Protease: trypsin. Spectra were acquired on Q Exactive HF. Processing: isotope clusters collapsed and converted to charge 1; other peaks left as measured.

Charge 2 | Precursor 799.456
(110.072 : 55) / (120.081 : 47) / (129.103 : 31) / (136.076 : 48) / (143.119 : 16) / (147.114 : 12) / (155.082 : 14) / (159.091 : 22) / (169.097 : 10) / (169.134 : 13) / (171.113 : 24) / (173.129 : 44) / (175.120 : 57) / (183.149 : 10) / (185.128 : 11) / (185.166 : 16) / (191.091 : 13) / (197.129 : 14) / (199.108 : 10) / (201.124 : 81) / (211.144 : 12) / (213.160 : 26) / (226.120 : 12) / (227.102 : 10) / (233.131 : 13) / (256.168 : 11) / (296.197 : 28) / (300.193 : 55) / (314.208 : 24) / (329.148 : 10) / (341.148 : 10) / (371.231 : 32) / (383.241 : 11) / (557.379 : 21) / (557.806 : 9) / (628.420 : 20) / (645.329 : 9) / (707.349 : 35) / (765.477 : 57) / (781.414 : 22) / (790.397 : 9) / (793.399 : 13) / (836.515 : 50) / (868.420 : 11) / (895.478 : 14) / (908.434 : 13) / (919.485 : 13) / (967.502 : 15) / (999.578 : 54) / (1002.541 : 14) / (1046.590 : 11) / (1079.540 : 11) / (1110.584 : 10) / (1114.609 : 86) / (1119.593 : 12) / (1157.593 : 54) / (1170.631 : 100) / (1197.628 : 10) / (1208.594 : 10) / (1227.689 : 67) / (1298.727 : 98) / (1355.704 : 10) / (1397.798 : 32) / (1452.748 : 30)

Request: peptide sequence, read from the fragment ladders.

Neutral precursor mass: 1596.897 Da, from m/z 799.456 at charge 2+.

y series, C-terminal residue first, counted from water plus a proton (19.018):
y1 175.120: +156.102 = R
y(n) 557.379: +382.259 = a gap, left open
y(n) 628.420: +71.041 = A
y(n) 765.477: +137.057 = H
y(n) 836.515: +71.038 = A
y(n) 999.578: +163.063 = Y
y(n) 1114.609: +115.031 = D
y(n) 1227.689: +113.080 = L/I
y(n) 1298.727: +71.038 = A
y(n) 1397.798: +99.071 = V
MH+ minus the last y ion: 200.11 = perhaps L/I + S, or T + V (order unknown)

We read the b series from the N-terminus, starting from a proton (1.007):
b2 201.124: +200.117 = perhaps L/I + S, or T + V (order unknown)
b3 300.193: +99.069 = V
b4 371.231: +71.038 = A

What the steps support is [200.117 Da]VALDYAHA[382.259 Da]R; they leave the rest open. I and L are not distinguished.

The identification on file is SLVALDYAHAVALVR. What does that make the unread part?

200.117 = SL (calculated 200.116)
382.259 = VALV (calculated 382.258)
Peptide mass: 1596.899 Da (calculated).

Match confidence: 99%
Fragment assignments:
110.072 → imm H
136.076 → imm Y
143.119 → internal-VA-CO
171.113 → internal-VA
173.129 → a_2
175.120 → y_1
185.128 → internal-AL
185.166 → internal-LV-CO
201.124 → b_2
213.160 → internal-LV
300.193 → b_3
371.231 → b_4
383.241 → y_7²⁺
557.379 → y_5
557.806 → y_10²⁺
628.420 → y_6
765.477 → y_7
836.515 → y_8
999.578 → y_9
1114.609 → y_10
1227.689 → y_11
1298.727 → y_12
1397.798 → y_13